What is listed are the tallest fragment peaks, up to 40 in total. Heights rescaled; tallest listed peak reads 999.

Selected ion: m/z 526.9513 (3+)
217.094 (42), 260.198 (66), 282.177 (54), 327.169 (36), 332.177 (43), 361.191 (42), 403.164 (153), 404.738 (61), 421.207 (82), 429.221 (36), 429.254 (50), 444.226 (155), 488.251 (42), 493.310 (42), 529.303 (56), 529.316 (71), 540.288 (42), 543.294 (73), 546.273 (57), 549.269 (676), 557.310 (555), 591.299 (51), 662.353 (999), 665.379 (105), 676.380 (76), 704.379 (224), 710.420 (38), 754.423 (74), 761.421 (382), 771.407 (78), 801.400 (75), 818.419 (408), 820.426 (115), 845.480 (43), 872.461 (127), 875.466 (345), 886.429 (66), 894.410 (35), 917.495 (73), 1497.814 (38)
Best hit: M[Oxidation]KPALFNVLC[Carbamidomethyl]EIK, probability 99%
PTMs: oxidation on M1 and carbamidomethylation on C10
Formula: C71H119N17O19S2
Theoretical neutral mass: 1577.8310 Da
Intensity explained: 78%
Backbone bonds with an ion: 7 of 12
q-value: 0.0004
Precursor neutral mass: 1577.832 Da
Order not fixed by the main ion series: M1-A4, C10-E11, I12-K13
Matched peaks:
- y2, 260.198
- y4, 549.269
- y5, 662.353
- y6, 761.421
- y7, 875.466
- b4, 444.226
- b5, 557.310
- b6, 704.379
- b7, 818.419
- b8, 917.495
- b5-CH4SO, 493.310
- b5-NH3, 540.288
- b7-CH4SO, 754.423
- b7-NH3, 801.400
- a5, 529.316
- a6, 676.380
- int(LC[Carbamidomethyl]E), 403.164
- int(PALFN), 543.294

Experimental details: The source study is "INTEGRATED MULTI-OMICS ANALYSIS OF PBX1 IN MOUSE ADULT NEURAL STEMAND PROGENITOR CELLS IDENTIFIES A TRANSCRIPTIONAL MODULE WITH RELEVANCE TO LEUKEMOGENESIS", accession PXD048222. Source species: Mus musculus. Proteolytic enzyme: trypsin. The measurements were made on timsTOF Pro 2. The software merged each recognised isotope cluster into one peak at charge 1.